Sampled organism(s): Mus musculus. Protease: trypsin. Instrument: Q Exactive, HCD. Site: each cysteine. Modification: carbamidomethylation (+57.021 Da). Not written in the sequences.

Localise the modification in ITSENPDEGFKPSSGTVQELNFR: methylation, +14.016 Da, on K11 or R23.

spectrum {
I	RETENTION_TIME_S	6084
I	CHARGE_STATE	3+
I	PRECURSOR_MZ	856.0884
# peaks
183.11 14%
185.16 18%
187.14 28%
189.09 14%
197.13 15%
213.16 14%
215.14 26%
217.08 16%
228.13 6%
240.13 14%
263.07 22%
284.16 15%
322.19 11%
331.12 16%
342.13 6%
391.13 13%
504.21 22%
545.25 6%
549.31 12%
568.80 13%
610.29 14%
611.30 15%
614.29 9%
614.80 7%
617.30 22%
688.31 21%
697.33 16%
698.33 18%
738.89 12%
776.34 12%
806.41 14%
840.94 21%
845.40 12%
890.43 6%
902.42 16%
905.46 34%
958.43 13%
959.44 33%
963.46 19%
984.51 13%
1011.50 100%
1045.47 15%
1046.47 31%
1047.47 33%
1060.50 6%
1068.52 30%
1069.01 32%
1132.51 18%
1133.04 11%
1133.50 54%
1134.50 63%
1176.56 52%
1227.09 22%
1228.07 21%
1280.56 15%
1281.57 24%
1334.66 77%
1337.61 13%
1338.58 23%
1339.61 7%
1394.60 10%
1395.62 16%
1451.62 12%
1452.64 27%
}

Evidence: y4+ at 549.31, y6+ at 806.41 and y12+ at 1334.66. Fits K11. Does not fit R23. The modified residue is K11: ITSENPDEGFK(+14.02)PSSGTVQELNFR.

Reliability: 0.90
Ions assigned:
mz,ion
187.14,a2+
197.13,b2-H2O+
215.14,b2+
284.16,b3-H2O+
322.19,y2+
331.12,internal-SEN
342.13,internal-PDE
545.25,b5+
549.31,y4+
738.89,y13++
806.41,y6+
840.94,y15++
905.46,y16++
1011.50,y18++
1068.52,y19++
1133.04,y20++
1176.56,y21++
1227.09,y22++
1334.66,y12+